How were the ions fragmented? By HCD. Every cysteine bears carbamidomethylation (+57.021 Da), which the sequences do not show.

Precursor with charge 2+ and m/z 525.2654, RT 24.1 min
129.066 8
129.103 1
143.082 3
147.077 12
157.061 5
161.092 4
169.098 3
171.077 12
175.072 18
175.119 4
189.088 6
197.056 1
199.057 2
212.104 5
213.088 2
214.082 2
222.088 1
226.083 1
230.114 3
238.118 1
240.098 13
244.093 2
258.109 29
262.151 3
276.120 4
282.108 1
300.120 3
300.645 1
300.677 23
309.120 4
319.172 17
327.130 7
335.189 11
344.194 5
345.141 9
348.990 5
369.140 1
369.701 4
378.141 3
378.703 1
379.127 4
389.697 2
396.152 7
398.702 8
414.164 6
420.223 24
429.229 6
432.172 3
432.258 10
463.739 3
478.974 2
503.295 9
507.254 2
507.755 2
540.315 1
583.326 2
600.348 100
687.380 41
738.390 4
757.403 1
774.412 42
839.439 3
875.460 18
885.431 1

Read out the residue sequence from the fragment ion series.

Precursor record: m/z 525.2654 | charge 2+ | neutral mass 1048.516 Da.

Stepping through the y ions from the C-terminus, beginning from water plus a proton (19.018):
y1 175.119: +156.101 = R
y2 262.151: +87.032 = S
y3 319.172: +57.021 = G
y4 432.258: +113.086 = L/I
y5 503.295: +71.037 = A
y6 600.348: +97.053 = P
y7 687.380: +87.032 = S
y8 774.412: +87.032 = S
y9 875.460: +101.048 = T
Difference between MH+ and the last y ion: 174.06 = a mass that would fit S + S

Here is the b series, read from the N-terminus and starting from a proton (1.007):
b2 175.072: +174.065 = a mass that would fit S + S
b3 276.120: +101.048 = T

What the steps support is {174.065}TSSPALGSR; they leave the rest open. Each L may be isoleucine.

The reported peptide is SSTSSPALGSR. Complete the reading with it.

- SS: calculated 174.064, observed 174.065
The whole peptide comes to 1048.515 Da, against 1048.516 measured.

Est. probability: 99%
Annotated peaks:
ion	m/z
a_2	147.08
b_2-H2O	157.06
ST-CO internal	161.09
PA internal	169.10
ST-H2O internal	171.08
b_2	175.07
y_1	175.12
ST internal	189.09
b_3-H2O	258.11
y_2	262.15
b_3	276.12
y_6++	300.68
y_3	319.17
y_7-H2O++	335.19
y_7++	344.19
b_4-H2O	345.14
y_8-H2O++	378.70
y_9-H2O++	429.23
b_5-H2O	432.17
y_4	432.26
y_5	503.30
y_6-NH3	583.33
y_6	600.35
y_7	687.38
y_8	774.41
y_9	875.46